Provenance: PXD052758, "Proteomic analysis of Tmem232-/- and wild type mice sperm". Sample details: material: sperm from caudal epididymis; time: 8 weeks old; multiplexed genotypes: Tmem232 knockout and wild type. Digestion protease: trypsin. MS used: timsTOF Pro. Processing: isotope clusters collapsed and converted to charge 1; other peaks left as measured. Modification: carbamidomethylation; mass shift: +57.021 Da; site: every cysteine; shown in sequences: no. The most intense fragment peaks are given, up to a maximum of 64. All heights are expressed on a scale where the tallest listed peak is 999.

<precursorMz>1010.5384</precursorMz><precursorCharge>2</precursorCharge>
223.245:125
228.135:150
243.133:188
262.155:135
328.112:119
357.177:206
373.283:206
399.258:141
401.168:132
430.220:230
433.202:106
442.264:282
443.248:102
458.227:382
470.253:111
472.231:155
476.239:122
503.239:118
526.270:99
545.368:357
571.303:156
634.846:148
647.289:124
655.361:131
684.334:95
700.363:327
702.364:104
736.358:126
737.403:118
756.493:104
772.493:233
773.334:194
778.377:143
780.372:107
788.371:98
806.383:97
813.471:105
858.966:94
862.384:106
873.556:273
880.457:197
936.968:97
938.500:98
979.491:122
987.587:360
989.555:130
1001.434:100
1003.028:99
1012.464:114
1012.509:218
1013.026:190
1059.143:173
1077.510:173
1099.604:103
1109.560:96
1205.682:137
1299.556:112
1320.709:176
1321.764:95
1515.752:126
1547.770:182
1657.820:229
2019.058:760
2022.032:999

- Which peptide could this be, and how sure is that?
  {"IENLTEDAFNTQVTALIK": "confident, 99%"}

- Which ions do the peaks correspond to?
  - b2, 243.133
- b3, 357.177
- y3, 373.283
- TALI internal, 399.258
- a4, 442.264
- ENLT internal, 458.227
- b4, 470.253
- y5, 545.368
- b5, 571.303
- b6, 700.363
- y7, 772.493
- y8, 873.556
- y16-H2O++, 880.457
- y9, 987.587
- y11, 1205.682
- y12, 1320.709